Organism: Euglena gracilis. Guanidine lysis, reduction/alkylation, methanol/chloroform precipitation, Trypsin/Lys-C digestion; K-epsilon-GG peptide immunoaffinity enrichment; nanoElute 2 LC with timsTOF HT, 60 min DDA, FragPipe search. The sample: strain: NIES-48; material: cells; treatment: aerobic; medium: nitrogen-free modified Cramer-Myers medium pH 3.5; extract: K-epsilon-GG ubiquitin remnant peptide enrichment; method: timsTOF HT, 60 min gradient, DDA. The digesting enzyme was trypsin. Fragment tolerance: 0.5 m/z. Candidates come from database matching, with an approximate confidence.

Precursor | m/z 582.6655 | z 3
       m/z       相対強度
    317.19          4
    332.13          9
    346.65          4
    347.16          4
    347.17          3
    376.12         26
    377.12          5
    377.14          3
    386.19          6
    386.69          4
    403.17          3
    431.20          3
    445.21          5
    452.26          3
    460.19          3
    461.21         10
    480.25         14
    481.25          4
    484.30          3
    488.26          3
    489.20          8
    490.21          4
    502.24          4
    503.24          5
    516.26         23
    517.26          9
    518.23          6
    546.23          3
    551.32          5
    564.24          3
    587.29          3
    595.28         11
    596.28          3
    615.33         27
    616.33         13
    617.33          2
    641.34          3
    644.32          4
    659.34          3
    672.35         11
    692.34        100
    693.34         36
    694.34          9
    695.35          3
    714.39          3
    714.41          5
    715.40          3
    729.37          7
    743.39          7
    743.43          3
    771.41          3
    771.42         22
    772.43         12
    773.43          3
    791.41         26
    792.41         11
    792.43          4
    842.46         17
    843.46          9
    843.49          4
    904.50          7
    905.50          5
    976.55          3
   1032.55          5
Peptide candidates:
1. LAM(+15.99)LAVVGALVPDYLGK, probability 99%
Mods: oxidation on M3; Chemical formula: C81H136N18O22S; Monoisotopic mass: 1744.9797 Da; Precursor mass error: -2.9 ppm; Intensity explained: 67%; Cleavages seen: 12 of 16; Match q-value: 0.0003; Observed mass: 1744.975 Da; Order taken from the database: L1-M3, L15-K17
Labelled peaks: y6 at 692.34, y6+i at 693.34, b6 at 615.33, y7 at 791.41, b5 at 516.26, b8 at 771.42, b9 at 842.46, y4 at 480.25, b6+i at 616.33, b8+i at 772.43, y7+i at 792.41, y5 at 595.28, b9+i at 843.46, b3 at 332.13, b5+i at 517.26, y8 at 904.50, b8²⁺ at 386.19, b4 at 445.21, y10 at 1032.55, y8+i at 905.50, b7 at 714.41, y3 at 317.19, y4+i at 481.25, y5+i at 596.28